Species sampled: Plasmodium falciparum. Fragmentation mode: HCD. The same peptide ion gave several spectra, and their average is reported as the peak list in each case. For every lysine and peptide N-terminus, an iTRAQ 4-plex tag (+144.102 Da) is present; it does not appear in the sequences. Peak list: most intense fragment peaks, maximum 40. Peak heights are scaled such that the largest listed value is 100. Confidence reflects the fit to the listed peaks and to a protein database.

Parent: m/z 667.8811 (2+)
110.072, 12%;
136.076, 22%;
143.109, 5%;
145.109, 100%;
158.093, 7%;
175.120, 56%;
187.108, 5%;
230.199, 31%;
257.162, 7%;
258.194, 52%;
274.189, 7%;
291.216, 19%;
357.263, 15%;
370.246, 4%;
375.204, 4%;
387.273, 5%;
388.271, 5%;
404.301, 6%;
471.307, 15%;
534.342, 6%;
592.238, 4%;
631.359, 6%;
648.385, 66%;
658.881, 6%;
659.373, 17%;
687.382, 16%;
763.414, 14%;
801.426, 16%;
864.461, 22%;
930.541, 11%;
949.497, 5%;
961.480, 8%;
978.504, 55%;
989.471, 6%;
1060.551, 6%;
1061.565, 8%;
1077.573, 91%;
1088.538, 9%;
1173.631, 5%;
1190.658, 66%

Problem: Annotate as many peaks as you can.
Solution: intact tag 145.109, y1-17 158.093, y1 175.120, a1 230.199, y2-17 257.162, b1 258.194, y2 274.189, b2 357.263, y3-17 370.246, internal NFL 375.204, y3 387.273, b3 471.307, y4 534.342, y5-17 631.359, y5 648.385, p-18^2 658.881, p-17^2 659.373, b5 687.382, y6 763.414, b6 801.426, y7 864.461, y8-17 961.480, y8 978.504, y9-17 1060.551, y9-17 M+1 1061.565, y9 1077.573

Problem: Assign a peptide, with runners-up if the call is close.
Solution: IVNTDNFLVR, 0.99

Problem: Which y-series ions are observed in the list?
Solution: y1, y2, y3, y4, y5, y6, y7, y8 and y9.